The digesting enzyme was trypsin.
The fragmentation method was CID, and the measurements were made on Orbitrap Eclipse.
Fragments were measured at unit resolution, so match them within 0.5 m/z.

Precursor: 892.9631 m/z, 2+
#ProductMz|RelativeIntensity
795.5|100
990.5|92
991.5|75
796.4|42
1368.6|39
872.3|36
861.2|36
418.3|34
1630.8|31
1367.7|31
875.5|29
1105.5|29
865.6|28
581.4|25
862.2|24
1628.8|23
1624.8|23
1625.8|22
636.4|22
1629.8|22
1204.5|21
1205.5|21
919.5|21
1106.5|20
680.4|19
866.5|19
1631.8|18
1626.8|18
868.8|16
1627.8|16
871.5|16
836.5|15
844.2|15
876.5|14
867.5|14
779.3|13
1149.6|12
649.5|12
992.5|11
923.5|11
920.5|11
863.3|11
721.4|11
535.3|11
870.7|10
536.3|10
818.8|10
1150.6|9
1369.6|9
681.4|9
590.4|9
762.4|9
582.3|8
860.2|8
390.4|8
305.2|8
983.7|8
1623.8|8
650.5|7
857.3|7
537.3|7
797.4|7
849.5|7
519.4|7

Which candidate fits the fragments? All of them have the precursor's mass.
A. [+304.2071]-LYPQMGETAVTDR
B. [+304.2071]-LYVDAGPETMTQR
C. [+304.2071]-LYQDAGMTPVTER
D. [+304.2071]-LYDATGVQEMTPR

B. Looking at matched b and y ions, we get 4 for A, 15 for B, 4 for C and 6 for D.

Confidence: secure, 99%
Ion assignments: 390.4 [a1], 418.3 [b1], 535.3 [y4], 581.4 [b2], 582.3 [b2 13C], 636.4 [y5], 680.4 [b3], 681.4 [b3 13C], 795.5 [b4], 796.4 [b4 13C], 849.5 [b5-NH3], 866.5 [b5], 919.5 [y8], 920.5 [y8 13C], 923.5 [b6], 990.5 [y9], 1105.5 [y10], 1106.5 [y10 13C], 1149.6 [b8], 1150.6 [b8 13C], 1204.5 [y11], 1367.7 [y12]